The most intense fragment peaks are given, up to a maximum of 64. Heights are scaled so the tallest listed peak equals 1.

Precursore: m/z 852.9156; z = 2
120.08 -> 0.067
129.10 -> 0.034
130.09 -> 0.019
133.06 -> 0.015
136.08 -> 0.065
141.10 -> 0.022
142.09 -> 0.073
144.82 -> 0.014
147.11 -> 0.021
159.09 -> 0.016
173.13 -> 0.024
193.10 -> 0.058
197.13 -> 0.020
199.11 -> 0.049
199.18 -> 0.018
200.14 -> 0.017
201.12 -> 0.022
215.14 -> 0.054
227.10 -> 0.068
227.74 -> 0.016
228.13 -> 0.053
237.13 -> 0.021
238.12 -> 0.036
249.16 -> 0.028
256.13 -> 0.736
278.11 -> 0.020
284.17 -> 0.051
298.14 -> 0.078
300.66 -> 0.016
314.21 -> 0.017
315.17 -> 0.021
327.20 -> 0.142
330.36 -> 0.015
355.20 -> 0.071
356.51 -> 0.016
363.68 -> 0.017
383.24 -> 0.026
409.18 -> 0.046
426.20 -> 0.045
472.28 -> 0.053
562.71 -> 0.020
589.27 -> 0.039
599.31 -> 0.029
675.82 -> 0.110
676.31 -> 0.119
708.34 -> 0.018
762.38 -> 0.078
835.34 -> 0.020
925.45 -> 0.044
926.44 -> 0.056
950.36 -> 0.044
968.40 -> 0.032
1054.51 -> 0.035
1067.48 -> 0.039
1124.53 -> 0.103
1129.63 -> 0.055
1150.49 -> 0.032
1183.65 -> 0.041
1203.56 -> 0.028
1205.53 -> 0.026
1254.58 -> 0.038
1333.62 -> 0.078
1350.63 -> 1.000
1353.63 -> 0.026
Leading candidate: (+27.99)-LNVPEAQYYTDVHK
Reliability: 85%
Other possibilities: none
Precursor mass error: +0.7 ppm; Backbone bonds with an ion: 10 of 13; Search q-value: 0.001; Protein: S1/P1 Nuclease (SAMN05444388_110104, A0A1M5SRC4); Residues: 184-197; Measured neutral mass: 1703.817 Da; Order taken from the database: P4-E5, A6-Q7, T10-D11
Ion assignments: y_1-H2O+ = 129.10, y_1-NH3+ = 130.09, imm(Y) = 136.08, b_1+ = 142.09, y_1+ = 147.11, int. VP = 197.13, int. PE-CO = 199.11, int. PE = 227.10, a_2+ = 228.13, int. VH = 237.13, b_2-H2O+ = 238.12, b_2+ = 256.13, y_2+ = 284.17, int. PEA = 298.14, a_3+ = 327.20, b_3+ = 355.20, y_3+ = 383.24, int. PEAQ = 426.20, y_5+ = 599.31, y_11++ = 675.82, y_6+ = 762.38, y_7+ = 925.45, y_9+ = 1124.53, y_11-NH3+ = 1333.62, y_11+ = 1350.63

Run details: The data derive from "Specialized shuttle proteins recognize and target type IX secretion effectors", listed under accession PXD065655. The origin of the sample is Flavobacterium johnsoniae. The sample: strain: CJ1827 (streptomycin-resistant derivative of ATCC 17061); material: cell lysate; medium: Casitone Yeast Extract (CYE); extract: anti-GFP co-immunoprecipitation after DSSO cross-linking. Proteolytic enzyme: trypsin. The mass spectrometer used for acquisition was Q Exactive Plus. Multiply charged fragments may be listed at their singly charged m/z, since the data were charge-deconvoluted.